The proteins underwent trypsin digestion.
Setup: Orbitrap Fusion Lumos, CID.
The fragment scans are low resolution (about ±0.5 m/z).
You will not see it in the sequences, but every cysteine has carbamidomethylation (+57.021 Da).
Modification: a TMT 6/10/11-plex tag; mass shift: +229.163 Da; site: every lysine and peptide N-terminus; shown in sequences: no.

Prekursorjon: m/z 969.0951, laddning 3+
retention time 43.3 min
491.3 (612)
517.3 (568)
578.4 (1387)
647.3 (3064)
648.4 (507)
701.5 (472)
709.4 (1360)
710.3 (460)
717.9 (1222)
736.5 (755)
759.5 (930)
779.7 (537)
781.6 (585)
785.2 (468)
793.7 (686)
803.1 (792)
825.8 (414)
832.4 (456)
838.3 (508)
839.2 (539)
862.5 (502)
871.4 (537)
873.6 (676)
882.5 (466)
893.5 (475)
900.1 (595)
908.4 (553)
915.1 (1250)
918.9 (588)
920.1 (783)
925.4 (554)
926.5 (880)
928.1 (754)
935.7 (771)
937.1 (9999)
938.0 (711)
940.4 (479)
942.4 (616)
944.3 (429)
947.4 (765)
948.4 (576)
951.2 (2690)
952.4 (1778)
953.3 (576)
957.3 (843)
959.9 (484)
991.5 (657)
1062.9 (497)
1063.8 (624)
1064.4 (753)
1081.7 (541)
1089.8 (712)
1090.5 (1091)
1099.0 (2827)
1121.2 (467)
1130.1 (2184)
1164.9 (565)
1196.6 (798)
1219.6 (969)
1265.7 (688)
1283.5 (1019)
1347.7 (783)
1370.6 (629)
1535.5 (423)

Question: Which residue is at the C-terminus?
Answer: Lysine, written K.

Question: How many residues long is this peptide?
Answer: It contains 22 residues.

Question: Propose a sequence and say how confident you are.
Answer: DSSQPSCVEQSTSSDENEMSDK (99%)

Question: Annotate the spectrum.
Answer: [(578.4, "y3"), (709.4, "y4"), (1196.6, "y8"), (1283.5, "y9"), (1370.6, "y10"), (736.5, "y11²⁺"), (908.4, "y14²⁺"), (1130.1, "y18²⁺"), (647.3, "b4"), (991.5, "b7"), (1090.5, "b8"), (1219.6, "b9"), (1347.7, "b10"), (717.9, "b11²⁺"), (1099.0, "b18²⁺"), (759.5, "b12-H2O²⁺"), (648.4, "b4 13C"), (710.3, "y4 13C")]